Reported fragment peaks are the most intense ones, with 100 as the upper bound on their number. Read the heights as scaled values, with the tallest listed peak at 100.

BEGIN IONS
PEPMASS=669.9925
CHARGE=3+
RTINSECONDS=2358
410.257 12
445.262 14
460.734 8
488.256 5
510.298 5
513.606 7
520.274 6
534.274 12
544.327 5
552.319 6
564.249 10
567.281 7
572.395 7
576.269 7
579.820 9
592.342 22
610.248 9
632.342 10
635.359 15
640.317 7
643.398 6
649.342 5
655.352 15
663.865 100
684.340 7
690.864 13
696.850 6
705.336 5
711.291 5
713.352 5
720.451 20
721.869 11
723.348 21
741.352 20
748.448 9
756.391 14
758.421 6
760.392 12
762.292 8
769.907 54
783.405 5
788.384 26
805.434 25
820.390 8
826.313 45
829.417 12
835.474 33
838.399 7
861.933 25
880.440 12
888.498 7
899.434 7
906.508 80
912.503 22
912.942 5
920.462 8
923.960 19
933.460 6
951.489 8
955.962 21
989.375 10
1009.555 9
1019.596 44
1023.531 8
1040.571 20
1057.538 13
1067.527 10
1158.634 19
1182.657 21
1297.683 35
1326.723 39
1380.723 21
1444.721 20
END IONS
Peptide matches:
#1 PSTFMM[+15.9949]DYLADKFGIQK [95%]
PTMs: oxidation on M6
Mass error: +3.7 ppm
Order not shown by the fragments: S2-F4, F13-K17
Ion assignments:
510.298	y9^2+
564.249	b5
592.342	y5
649.342	y11^2+
711.291	b6
720.451	y6
788.384	y13^2+
826.313	b7
835.474	y7
888.498	y8-H2O
906.508	y8
923.960	y16-CH4SO^2+
955.962	y16^2+
989.375	b8
1019.596	y9
1182.657	y10
1297.683	y11
1380.723	y12-CH4SO
1444.721	y12

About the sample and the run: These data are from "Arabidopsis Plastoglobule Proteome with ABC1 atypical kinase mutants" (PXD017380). The sample was obtained from Arabidopsis thaliana. Thylakoids pelleted from leaf homogenate; plastoglobules released by sonication and floated on sucrose, lyophilized; SDS-PAGE, lanes cut into 7 or 9 slices, in-gel trypsin digestion; label-free nano-LC-MS/MS on Q Exactive. The sample: strain: Col-0; time: 2.5 weeks growth; medium: soil, 16 hour photoperiod. Enzyme used for proteolysis: trypsin. What were the spectra measured on? Q Exactive.